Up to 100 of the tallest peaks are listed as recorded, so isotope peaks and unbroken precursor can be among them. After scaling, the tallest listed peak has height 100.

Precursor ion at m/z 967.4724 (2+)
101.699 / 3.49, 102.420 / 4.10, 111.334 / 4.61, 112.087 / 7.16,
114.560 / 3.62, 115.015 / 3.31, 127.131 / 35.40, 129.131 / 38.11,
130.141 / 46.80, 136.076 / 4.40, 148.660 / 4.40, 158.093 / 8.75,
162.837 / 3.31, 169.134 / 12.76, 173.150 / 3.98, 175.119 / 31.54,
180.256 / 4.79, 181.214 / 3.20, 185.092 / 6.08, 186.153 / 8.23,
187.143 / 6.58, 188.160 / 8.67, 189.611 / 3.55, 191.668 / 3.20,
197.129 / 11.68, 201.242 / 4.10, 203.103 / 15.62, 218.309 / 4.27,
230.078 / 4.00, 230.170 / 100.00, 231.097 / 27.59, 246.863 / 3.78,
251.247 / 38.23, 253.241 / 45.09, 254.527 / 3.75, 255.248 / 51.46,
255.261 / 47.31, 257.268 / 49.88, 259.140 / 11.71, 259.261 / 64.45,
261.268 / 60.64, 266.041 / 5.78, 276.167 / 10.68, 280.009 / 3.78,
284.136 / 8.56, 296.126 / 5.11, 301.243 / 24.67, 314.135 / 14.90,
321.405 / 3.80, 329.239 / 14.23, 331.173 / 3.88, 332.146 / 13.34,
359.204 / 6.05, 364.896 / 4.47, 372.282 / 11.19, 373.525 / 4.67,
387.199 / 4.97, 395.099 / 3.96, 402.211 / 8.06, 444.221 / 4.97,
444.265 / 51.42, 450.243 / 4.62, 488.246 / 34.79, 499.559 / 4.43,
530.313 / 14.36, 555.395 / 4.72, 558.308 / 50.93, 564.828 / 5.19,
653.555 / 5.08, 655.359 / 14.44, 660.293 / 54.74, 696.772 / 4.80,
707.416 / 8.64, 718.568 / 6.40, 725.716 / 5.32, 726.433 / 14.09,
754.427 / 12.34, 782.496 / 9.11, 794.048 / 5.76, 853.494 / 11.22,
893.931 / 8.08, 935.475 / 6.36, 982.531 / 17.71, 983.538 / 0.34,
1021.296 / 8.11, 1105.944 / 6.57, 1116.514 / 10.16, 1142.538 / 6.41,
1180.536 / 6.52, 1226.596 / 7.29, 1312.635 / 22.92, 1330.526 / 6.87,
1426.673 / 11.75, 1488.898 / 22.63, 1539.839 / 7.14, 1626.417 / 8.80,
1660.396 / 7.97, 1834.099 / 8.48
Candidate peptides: {"(tmt)-VDNPVVELDGDEM(ox)TR": "99%"}
Elemental formula: C77[13C]4H133N20[15N]O31S | Calculated mass: 1932.9302 Da | Error: +0.0 ppm | Cleavages seen: 9 of 14 | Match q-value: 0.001 | Measured neutral mass: 1932.930 Da | Residues whose order the peaks leave open: L8-M13
Assignments:
y1 +R 175.119
y2 +T 276.167
b1 +(tmt)-V 329.239
b2 +D 444.265
b3 +N 558.308
b4 +P 655.359
b5 +V 754.427
b6 +V 853.494
b7 +E 982.531
y1-NH3 158.093
y2-NH3 259.140
y3-CH4SO 359.204
y4-CH4SO 488.246
y6-CH4SO 660.293
y10-CH4SO 1116.514
y12-CH4SO 1312.635
y13-CH4SO 1426.673
a1 301.243
a3 530.313
a5 726.433
precursor-CH4SO 2+ 935.475
immonium R-NH3 112.087
tag ion 230.170
reporter 127.131
reporter 129.131
reporter 130.141
b7 13C 983.538

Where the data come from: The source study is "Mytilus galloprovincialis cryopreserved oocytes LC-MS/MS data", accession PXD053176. The sample originates from Mytilus galloprovincialis. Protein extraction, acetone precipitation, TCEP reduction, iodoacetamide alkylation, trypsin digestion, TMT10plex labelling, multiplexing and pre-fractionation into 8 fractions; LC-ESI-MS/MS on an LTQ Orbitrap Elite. The sample: material: oocytes; multiplexed conditions: seawater control, DMSO 1.5 M, ethylene glycol 1.5 M, each cryoprotectant with flash freezing or monitored slow freezing; fraction: 1. Protein digestion was performed with trypsin. Mass spectrometer: LTQ Orbitrap Elite.